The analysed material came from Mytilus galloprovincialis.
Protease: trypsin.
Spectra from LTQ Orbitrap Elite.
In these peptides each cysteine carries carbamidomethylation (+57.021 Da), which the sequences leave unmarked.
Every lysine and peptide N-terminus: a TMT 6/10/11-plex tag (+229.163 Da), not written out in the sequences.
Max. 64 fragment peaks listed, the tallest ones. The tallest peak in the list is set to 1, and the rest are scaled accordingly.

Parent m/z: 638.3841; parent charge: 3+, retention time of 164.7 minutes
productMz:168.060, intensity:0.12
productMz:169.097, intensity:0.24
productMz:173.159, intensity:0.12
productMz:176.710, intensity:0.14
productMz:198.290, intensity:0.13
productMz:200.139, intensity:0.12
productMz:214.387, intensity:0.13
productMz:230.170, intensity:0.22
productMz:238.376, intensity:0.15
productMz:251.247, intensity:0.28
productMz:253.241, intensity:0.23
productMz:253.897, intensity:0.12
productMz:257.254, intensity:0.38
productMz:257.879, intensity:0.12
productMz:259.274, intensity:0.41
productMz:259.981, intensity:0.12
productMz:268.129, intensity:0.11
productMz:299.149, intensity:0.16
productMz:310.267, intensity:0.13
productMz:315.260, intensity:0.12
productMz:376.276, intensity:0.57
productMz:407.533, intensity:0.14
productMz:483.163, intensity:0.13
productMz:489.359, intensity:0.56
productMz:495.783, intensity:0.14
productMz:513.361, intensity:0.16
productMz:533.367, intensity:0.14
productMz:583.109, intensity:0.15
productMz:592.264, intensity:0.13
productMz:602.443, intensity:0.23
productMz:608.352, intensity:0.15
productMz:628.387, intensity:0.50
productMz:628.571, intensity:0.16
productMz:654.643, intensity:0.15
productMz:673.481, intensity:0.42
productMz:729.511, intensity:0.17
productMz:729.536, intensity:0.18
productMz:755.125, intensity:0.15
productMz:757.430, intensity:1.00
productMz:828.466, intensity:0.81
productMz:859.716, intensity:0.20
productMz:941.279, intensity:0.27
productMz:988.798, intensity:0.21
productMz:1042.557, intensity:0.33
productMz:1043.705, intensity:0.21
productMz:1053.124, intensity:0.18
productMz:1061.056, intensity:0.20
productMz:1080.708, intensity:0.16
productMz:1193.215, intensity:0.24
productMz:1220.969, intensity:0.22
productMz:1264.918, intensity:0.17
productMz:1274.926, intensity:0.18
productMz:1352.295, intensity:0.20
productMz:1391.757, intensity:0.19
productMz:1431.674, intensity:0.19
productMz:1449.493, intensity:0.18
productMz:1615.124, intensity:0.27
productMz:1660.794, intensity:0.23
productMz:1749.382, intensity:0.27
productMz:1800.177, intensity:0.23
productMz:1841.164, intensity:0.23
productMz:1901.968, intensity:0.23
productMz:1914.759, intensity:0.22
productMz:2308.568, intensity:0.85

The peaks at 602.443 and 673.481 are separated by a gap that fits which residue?
The residue matching the gap of 71.038 is alanine (A), residue mass 71.037.

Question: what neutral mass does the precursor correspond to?
That works out to 1912.130 Da: (m/z − 1.00728) × 3.

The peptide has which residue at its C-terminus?
Residue: lysine (K).

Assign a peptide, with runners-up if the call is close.
ALVDEAVDTPALIK (confidence 99%)

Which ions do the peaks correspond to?
m/z 230.170: cleaved tag
m/z 376.276: y1
m/z 489.359: y2
m/z 513.361: b3
m/z 602.443: y3
m/z 628.387: b4
m/z 673.481: y4
m/z 757.430: b5
m/z 828.466: b6
m/z 1042.557: b8

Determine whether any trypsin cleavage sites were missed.
None.

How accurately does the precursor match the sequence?
Calc. m/z 638.3835, error +0.9 ppm.